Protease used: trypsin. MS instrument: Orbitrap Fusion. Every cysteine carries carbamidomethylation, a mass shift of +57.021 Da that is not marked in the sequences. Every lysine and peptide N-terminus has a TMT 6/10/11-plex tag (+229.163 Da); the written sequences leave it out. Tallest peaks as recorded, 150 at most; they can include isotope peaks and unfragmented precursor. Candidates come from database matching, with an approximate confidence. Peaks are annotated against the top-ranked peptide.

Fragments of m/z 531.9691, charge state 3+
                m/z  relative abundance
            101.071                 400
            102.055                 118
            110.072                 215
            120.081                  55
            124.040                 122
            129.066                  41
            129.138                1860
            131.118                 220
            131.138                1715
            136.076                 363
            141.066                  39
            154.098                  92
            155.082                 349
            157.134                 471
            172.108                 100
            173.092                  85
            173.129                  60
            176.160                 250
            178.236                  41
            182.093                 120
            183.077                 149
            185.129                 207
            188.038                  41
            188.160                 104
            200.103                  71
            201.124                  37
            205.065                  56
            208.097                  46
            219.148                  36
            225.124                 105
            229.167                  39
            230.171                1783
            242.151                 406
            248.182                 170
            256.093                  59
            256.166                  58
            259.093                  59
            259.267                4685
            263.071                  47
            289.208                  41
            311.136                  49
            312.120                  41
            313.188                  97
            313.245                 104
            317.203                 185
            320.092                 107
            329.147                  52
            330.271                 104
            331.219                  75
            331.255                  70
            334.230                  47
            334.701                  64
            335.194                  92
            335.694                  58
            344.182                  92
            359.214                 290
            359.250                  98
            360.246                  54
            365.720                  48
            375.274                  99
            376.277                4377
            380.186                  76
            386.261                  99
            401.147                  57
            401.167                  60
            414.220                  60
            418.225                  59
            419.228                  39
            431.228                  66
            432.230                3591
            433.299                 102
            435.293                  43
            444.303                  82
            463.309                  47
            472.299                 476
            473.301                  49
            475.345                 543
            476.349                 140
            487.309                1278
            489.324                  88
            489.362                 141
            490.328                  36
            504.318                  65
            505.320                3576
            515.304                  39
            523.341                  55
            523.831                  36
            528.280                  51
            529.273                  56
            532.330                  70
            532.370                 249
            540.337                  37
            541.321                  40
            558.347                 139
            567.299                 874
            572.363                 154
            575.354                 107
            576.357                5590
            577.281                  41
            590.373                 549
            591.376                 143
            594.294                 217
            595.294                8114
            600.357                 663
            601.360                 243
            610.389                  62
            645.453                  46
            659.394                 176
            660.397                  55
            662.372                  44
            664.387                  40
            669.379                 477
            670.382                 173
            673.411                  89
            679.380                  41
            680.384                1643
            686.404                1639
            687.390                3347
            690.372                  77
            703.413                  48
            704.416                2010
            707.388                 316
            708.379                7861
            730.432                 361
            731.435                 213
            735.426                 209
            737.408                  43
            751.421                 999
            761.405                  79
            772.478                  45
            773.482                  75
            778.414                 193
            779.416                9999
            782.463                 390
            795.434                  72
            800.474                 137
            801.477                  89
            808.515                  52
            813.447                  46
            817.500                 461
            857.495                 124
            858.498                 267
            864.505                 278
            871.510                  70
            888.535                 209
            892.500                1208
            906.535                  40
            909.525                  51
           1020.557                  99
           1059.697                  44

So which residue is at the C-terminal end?
K, that is, lysine.

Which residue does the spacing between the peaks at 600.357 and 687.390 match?
The gap amounts to 87.033; the matching residue is serine (S) at residue mass 87.032.

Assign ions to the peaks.
376.277 [y1 +K]; 475.345 [y2 +V]; 590.373 [y3 +D]; 737.408 [y4 +M[+15.9949]]; 359.214 [b1 +E]; 472.299 [b2 +L]; 600.357 [b3 +Q]; 687.390 [b4 +S]; 800.474 [b5 +L]; 857.495 [b6 +G]; 359.250 [y1-NH3]; 673.411 [y4-CH4SO]; 730.432 [y5-CH4SO]; 669.379 [b4-H2O]; 782.463 [b5-H2O]; 331.219 [a1]; 444.303 [a2]; 572.363 [a3]; 659.394 [a4]; 772.478 [a5]; 101.071 [immonium Q]; 102.055 [immonium E]; 230.171 [tag ion]; 129.138 [reporter]; 131.138 [reporter]; 473.301 [b2 isotope]; 476.349 [y2 isotope]; 591.376 [y3 isotope]; 601.360 [b3 isotope]; 660.397 [a4 isotope]; 670.382 [b4-H2O isotope]; 731.435 [y5-CH4SO isotope]; 801.477 [b5 isotope]

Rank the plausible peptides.
ELQSLGM[+15.9949]DVK 0.99
Probably co-isolated: SDYIALQAEK (3+), giving 432.230 [b2]; 505.320 [y2]; 576.357 [y3]; 595.294 [b3]; 704.416 [y4]; 708.379 [b4]; 779.416 [b5]; 817.500 [y5]; 888.535 [y6]; 892.500 [b6]; 1020.557 [b7]